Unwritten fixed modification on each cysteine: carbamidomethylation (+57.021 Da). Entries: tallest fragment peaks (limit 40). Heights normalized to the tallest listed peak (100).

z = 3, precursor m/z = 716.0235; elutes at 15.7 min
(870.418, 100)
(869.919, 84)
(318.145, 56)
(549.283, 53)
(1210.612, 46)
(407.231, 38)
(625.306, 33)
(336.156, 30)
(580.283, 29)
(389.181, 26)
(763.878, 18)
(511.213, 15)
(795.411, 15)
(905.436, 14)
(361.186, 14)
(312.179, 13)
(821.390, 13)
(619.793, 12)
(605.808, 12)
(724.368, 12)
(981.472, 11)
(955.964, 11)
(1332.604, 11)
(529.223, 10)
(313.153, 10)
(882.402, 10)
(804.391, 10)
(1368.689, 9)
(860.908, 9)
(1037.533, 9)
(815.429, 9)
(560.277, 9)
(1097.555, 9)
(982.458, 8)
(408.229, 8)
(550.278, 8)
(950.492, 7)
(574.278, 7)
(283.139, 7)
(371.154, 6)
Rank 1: TAHGQGTGTAVQELAVPTDHR
Confidence: 90%
Other possibilities: -
Formula: C89H144N30O32 | Calculated monoisotopic mass: 2145.0563 Da | Bond coverage: 8 of 20 | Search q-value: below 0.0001 | Taxon: Myxococcus xanthus | Measured neutral mass: 2145.049 Da | Order taken from the database: T1-A10, P17-D19, H20-R21
What each peak is: 312.179 -> y2, 313.153 -> y5++, 318.145 -> b7-H2O++, 619.793 -> b13++, 625.306 -> y5, 724.368 -> y6, 795.411 -> y7, 882.402 -> b10, 981.472 -> b11, 1037.533 -> y9
Probable second peptide in the scan: AYTAPDGTSAPYSDKNVPYK, 3+, precursor 715.68. Ions: 336.156 -> b3, 407.231 -> y3, 950.492 -> y8, 1210.612 -> y10

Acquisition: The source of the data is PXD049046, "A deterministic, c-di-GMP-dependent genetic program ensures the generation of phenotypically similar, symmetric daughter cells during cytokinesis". The sample originates from Myxococcus xanthus. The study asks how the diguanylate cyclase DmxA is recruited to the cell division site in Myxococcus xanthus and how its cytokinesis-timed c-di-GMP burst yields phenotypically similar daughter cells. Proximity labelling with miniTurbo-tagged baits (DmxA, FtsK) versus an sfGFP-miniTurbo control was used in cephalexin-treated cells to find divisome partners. Experimental condition: material: cells; treatment: biotin 100 µM and cephalexin 35 µg/ml; time: 4 h; medium: 1% CTT liquid medium; extract: streptavidin enrichment of biotinylated proteins, on-bead tryptic digest. Proteolytic enzyme: trypsin. Which instrument and fragmentation? Orbitrap Exploris 480 and HCD.